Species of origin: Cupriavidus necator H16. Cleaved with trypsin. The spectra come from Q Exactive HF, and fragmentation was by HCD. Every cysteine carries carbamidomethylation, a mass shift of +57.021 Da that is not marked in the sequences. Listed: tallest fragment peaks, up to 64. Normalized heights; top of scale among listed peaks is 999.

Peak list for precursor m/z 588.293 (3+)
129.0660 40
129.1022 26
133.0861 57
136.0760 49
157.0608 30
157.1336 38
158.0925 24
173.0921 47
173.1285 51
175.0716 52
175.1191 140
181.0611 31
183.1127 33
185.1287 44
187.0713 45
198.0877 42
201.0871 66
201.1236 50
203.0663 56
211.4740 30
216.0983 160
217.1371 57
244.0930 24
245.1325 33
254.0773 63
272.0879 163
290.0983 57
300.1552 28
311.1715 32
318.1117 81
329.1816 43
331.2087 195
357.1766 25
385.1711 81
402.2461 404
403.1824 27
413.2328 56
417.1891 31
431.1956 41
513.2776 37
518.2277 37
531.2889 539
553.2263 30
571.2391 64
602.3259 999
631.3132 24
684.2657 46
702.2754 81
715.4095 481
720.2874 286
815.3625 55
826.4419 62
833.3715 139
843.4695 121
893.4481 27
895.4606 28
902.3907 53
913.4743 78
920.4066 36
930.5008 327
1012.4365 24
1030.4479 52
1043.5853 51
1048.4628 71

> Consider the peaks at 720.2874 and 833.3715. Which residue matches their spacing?
Observed 113.0841, residue mass 113.0841, matched to leucine or isoleucine (L/I).

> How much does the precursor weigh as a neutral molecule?
First m/z − 1.00728, then × 3: 1761.857 Da.

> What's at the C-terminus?
R, arginine.

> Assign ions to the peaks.
  175.1191 y1
  331.2087 y3
  402.2461 y4
  531.2889 y5
  602.3259 y6
  715.4095 y7
  843.4695 y8
  930.5008 y9
  1043.5853 y10
  203.0663 b2
  290.0983 b3
  403.1824 b4
  720.2874 b7
  833.3715 b8
  920.4066 b9
  1048.4628 b10
  158.0925 y1-17
  826.4419 y8-17
  913.4743 y9-17
  272.0879 b3-18
  385.1711 b4-18
  571.2391 b6-18
  702.2754 b7-18
  815.3625 b8-18
  902.3907 b9-18
  1030.4479 b10-18
  175.0716 a2
  129.0660 internal-AG
  157.1336 internal-LA-28
  173.0921 internal-AQ[Deamidated]-28
  173.1285 internal-SL-28
  183.1127 internal-SL-18
  185.1287 internal-LA
  187.0713 internal-GE
  198.0877 internal-SQ-18
  201.0871 internal-AQ[Deamidated]
  201.1236 internal-SL
  216.0983 internal-SQ
  217.1371 internal-MI-28
  245.1325 internal-MI
  300.1552 internal-LGE
  311.1715 internal-ISQ-18
  318.1117 internal-GEM
  329.1816 internal-ISQ
  357.1766 internal-Q[Deamidated]AGV
  431.1956 internal-LGEM

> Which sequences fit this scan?
N[Deamidated]SSLGEMISQLAQ[Deamidated]AGVR
Probability correct: 0.99